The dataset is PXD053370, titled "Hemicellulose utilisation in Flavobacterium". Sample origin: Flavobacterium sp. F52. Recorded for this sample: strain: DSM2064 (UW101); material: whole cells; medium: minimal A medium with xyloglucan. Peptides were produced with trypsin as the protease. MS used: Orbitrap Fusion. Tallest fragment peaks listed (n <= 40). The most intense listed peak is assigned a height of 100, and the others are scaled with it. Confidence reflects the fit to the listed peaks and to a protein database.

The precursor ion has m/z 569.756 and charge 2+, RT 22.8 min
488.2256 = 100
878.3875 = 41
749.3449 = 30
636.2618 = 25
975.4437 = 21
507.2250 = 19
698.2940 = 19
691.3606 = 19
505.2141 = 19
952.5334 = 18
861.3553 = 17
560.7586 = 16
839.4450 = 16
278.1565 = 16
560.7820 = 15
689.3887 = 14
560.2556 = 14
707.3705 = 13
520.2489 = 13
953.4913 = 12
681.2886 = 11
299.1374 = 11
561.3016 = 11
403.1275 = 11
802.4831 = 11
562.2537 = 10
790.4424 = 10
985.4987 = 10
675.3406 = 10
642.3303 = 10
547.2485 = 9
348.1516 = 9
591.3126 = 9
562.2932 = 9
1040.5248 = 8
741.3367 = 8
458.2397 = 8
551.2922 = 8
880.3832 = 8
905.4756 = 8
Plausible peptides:
1) YPELENDMK - 0.99
Modified residues: none | Formula: C49H75N11O18S | Theoretical neutral mass: 1137.5012 Da | Intensity explained: 47% | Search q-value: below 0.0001 | From protein: Exonuclease (NU08_0090, A0A444W4G6) | Location: 172-180 | Measured neutral mass: 1137.497 Da | Order not shown by the fragments: N6-D7, M8-K9
Explained peaks: 278.1565: y2, 488.2256: y8^2, 507.2250: y4, 560.7586: precursor-18^2, 636.2618: y5, 698.2940: int. PELEND, 749.3449: y6, 861.3553: b7, 878.3875: y7, 975.4437: y8